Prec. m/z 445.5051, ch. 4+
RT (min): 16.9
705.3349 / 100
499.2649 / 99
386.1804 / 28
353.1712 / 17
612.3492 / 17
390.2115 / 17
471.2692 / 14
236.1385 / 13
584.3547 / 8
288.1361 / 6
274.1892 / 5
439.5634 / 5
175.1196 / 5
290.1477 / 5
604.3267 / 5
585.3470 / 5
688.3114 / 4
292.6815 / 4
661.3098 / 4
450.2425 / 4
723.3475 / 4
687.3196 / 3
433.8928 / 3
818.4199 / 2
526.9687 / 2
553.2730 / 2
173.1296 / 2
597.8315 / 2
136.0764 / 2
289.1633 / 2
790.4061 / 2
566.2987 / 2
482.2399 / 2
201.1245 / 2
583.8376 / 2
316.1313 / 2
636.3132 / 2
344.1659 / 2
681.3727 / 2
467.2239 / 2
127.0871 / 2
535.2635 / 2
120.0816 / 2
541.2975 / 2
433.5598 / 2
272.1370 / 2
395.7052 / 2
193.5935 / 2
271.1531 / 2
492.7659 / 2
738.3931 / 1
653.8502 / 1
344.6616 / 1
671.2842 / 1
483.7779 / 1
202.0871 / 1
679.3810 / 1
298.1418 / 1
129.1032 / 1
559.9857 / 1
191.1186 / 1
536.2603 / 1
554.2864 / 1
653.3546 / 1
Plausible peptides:
- TVDRIGGREPIPVDVR, strong
Mods: none
Molecular formula: C76H131N25O24
Monoisotopic mass: 1777.9799 Da
Error: +6.4 ppm
Bond coverage: 8 of 15
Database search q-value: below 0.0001
Protein match: RNA polymerase sigma factor 54 interaction domain protein (DEACI_0392, A0A8S0Y1P5)
Location: 297-312
Organism: Acididesulfobacillus acetoxydans
Precursor neutral mass: 1777.991 Da
Identified fragments: y1 (175.12), y2 (274.19), y14+++ (526.97), y15+++ (559.99), b2 (201.12), b5 (585.35), b9++ (492.77), b10++ (541.30), b11++ (597.83), b3-H2O (298.14), b7-H2O (681.37), a2 (173.13)

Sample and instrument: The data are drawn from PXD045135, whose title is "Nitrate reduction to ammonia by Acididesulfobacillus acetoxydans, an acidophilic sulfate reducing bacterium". The sample was prepared from Acididesulfobacillus acetoxydans. Sample details: strain: DSM 29876; material: cells; medium: anoxic basal medium with glycerol and yeast extract; time: mid-exponential phase; treatment: nitrate as electron acceptor (20 mM nitrate). The sample was digested using trypsin. MS/MS on Orbitrap Exploris 480, fragmentation by HCD.